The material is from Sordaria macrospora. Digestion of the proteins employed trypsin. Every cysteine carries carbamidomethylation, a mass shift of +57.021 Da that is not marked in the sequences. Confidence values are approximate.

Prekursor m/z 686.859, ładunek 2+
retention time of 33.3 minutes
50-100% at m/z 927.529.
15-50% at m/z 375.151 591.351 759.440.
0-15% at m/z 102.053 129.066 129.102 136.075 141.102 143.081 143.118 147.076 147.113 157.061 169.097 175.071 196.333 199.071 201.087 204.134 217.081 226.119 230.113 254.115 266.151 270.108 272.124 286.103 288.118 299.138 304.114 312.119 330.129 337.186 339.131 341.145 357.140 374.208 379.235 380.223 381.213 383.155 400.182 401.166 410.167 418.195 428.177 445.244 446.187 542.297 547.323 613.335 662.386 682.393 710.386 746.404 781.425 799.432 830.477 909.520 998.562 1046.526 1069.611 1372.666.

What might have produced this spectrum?
  SSEAAPAPAPLYAK	confident, 99%

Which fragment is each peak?
y1-18 = 129.102 | Imm-Y = 136.075 | int AP-28 = 141.102 | int AA = 143.081 | a2 = 147.076 | y1 = 147.113 | b2-18 = 157.061 | int AP = 169.097 | b2 = 175.071 | int SE-18 = 199.071 | int EA = 201.087 | int SE = 217.081 | int EAA-18 = 254.115 | int PAP = 266.151 | int SEA-18 = 270.108 | int EAA = 272.124 | b3-18 = 286.103 | int SEA = 288.118 | b3 = 304.114 | int APAP = 337.186 | b4-18 = 357.140 | int PLY = 374.208 | b4 = 375.151 | int PAPL = 379.235 | y7^2 = 380.223 | y3 = 381.213 | a5 = 418.195 | b5-18 = 428.177 | int APLY = 445.244 | b5 = 446.187 | int PAPLY = 542.297 | int PAPAPL = 547.323 | y5 = 591.351 | int PAPLYA = 613.335 | y6 = 662.386 | y7 = 759.440 | y8 = 830.477 | y9 = 927.529 | y10 = 998.562 | y11 = 1069.611

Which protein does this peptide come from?
Altered inheritance of mitochondria protein 41 (AIM41, A0A8S9A0Y3), residues 48 to 61.

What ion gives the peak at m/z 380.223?
The peak at m/z 380.223 belongs to y7^2, i.e. the last 7 residues (PAPLYAK), charge 2+.

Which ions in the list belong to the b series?
b2, b3, b4 and b5.

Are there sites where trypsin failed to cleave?
The peptide contains none.